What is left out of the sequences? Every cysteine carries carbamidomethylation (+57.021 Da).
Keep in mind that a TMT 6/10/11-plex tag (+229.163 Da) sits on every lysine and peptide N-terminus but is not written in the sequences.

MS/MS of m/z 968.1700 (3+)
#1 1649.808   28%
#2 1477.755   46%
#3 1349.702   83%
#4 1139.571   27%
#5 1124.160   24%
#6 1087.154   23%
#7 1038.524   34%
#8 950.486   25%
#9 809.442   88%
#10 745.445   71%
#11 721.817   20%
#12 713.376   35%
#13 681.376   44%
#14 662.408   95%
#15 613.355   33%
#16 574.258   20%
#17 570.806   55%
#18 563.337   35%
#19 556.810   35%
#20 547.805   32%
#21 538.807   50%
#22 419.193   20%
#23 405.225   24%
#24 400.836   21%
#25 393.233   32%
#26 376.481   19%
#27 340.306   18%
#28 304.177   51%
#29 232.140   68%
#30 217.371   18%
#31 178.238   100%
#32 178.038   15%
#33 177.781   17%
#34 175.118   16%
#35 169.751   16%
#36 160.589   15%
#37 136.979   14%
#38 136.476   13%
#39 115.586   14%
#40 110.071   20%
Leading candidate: YVAVM[Oxidation]PPHIGDQPLTGAYSVTLDGR
Conf.: 0.99
Mods: oxidation on M5
Calculated monoisotopic mass: 2901.4898 Da
Precursor error: -0.6 ppm
From protein: NAD(P)-binding domain-containing protein (BLVRB, A0ABI8AMX9)
Measured neutral mass: 2901.488 Da
Fragment assignments: immonium H 110.071 | y1+ 175.118 | y2+ 232.140 | b1+ 393.233 | PHIG internal 405.225 | b3+ 563.337 | b8++ 570.806 | b4+ 662.408 | b11++ 713.376 | b5-CH4SO+ 745.445 | b5+ 809.442 | y18++ 950.486 | y10+ 1038.524 | y11+ 1139.571 | y13+ 1349.702 | y14+ 1477.755 | y16+ 1649.808

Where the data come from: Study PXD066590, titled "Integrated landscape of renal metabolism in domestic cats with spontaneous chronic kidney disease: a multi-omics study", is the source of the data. Taxonomy: Felis catus. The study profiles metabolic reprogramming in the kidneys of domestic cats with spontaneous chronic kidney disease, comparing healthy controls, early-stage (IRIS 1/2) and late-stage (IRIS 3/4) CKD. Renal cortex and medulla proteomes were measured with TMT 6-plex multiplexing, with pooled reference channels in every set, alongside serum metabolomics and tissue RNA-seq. Recorded for this sample: material: kidney medulla. Proteolysis: trypsin. Acquisition was done on Orbitrap Fusion Lumos.